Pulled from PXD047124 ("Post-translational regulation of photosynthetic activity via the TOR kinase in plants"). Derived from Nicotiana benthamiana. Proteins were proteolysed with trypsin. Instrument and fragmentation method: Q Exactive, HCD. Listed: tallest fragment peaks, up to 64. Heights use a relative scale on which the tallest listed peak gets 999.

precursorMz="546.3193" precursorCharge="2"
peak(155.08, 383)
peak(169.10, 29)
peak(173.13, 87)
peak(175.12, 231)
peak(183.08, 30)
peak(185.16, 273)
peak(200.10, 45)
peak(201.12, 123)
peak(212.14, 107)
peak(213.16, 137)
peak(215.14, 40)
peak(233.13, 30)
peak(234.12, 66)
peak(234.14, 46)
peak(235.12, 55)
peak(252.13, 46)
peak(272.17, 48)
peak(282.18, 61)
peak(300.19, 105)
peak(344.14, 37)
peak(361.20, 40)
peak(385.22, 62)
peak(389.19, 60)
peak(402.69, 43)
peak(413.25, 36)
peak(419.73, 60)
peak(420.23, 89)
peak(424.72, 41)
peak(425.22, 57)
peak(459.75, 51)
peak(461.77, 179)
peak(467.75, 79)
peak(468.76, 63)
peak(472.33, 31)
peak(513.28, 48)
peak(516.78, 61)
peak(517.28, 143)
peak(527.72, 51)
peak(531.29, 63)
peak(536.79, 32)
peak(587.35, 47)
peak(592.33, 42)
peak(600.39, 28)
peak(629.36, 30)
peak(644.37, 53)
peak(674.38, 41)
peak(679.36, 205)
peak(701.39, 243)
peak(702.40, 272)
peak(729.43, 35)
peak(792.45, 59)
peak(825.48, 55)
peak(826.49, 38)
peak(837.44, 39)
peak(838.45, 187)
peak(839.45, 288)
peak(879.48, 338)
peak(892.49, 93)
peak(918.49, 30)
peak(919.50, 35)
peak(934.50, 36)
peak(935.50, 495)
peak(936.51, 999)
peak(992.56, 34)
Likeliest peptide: VLSISGSTISK (0.99)
Mods: none; Elemental formula: C47H86N12O17; Calculated mass: 1090.6234 Da; Intensity explained: 19%; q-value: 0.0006
Interpreted peaks:
peak(155.08, 383) unknown
peak(169.10, 29) unknown
peak(173.13, 87) unknown
peak(175.12, 231) unknown
peak(183.08, 30) unknown
peak(185.16, 273) a2
peak(200.10, 45) unknown
peak(201.12, 123) unknown
peak(212.14, 107) unknown
peak(213.16, 137) b2
peak(215.14, 40) unknown
peak(233.13, 30) unknown
peak(234.12, 66) unknown
peak(234.14, 46) y2
peak(235.12, 55) unknown
peak(252.13, 46) unknown
peak(272.17, 48) unknown
peak(282.18, 61) b3-H2O
peak(300.19, 105) b3
peak(344.14, 37) unknown
peak(361.20, 40) unknown
peak(385.22, 62) unknown
peak(389.19, 60) unknown
peak(402.69, 43) unknown
peak(413.25, 36) unknown
peak(419.73, 60) unknown
peak(420.23, 89) unknown
peak(424.72, 41) unknown
peak(425.22, 57) unknown
peak(459.75, 51) unknown
peak(461.77, 179) unknown
peak(467.75, 79) unknown
peak(468.76, 63) unknown
peak(472.33, 31) unknown
peak(513.28, 48) unknown
peak(516.78, 61) unknown
peak(517.28, 143) unknown
peak(527.72, 51) unknown
peak(531.29, 63) unknown
peak(536.79, 32) unknown
peak(587.35, 47) unknown
peak(592.33, 42) y6
peak(600.39, 28) unknown
peak(629.36, 30) unknown
peak(644.37, 53) b7
peak(674.38, 41) unknown
peak(679.36, 205) y7
peak(701.39, 243) unknown
peak(702.40, 272) unknown
peak(729.43, 35) unknown
peak(792.45, 59) y8
peak(825.48, 55) unknown
peak(826.49, 38) unknown
peak(837.44, 39) unknown
peak(838.45, 187) unknown
peak(839.45, 288) unknown
peak(879.48, 338) y9
peak(892.49, 93) unknown
peak(918.49, 30) unknown
peak(919.50, 35) unknown
peak(934.50, 36) unknown
peak(935.50, 495) unknown
peak(936.51, 999) unknown
peak(992.56, 34) y10